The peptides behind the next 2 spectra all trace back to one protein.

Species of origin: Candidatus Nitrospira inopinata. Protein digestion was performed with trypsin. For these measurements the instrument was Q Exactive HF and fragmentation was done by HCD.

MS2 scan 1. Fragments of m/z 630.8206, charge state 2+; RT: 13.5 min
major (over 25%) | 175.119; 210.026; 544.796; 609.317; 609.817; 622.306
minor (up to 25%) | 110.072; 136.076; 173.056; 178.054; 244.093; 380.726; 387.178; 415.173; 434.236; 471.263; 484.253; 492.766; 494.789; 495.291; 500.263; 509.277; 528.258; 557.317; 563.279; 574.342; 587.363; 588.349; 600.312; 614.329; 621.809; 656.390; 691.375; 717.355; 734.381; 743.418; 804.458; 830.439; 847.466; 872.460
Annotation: 175.119 y1 +R | 574.342 y5 | 380.726 y7²⁺ +SV | 509.277 y9²⁺ +QE | 544.796 y10²⁺ +A | 173.056 b1 +(+43.01)-E | 244.093 b2 +A | 557.317 y5-NH3 | 656.390 y6-NH3 | 743.418 y7-NH3 | 872.460 y8-NH3 | 621.809 precursor-H2O²⁺ | 622.306 precursor-NH3²⁺
Sequences that fit:
1. (+43.01)-EAQESVATARR [strong]

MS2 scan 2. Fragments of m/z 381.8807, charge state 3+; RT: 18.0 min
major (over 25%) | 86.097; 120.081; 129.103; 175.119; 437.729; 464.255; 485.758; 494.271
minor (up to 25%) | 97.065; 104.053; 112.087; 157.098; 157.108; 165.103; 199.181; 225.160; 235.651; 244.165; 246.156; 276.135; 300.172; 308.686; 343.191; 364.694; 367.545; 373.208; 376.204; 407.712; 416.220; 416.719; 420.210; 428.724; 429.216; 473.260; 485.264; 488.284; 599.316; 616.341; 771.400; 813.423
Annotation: 175.119 y1 +R | 244.165 y3²⁺ +RR | 308.686 y4²⁺ +E | 373.208 y5²⁺ +E | 437.729 y6²⁺ +E | 494.271 y7²⁺ +L | 157.098 b1 +(+43.01)-L | 485.264 b7²⁺ | 157.108 y1-H2O | 235.651 y3-NH3²⁺ | 300.172 y4-NH3²⁺ | 364.694 y5-NH3²⁺ | 428.724 y6-H2O²⁺ | 429.216 y6-NH3²⁺ | 485.758 y7-NH3²⁺ | 129.103 a1 | 376.204 precursor-NH3³⁺ | 86.097 imm L/I | 112.087 imm R-NH3
Sequences that fit:
1. (+43.01)-LLEEERRR [strong]

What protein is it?
Putative Response regulator (NITINOP_2561, A0A0S4KVX9).

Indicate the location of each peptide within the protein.
LLEEERRR (229-236), EAQESVATARR (263-273).

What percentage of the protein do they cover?
19 out of 445 residues (4%).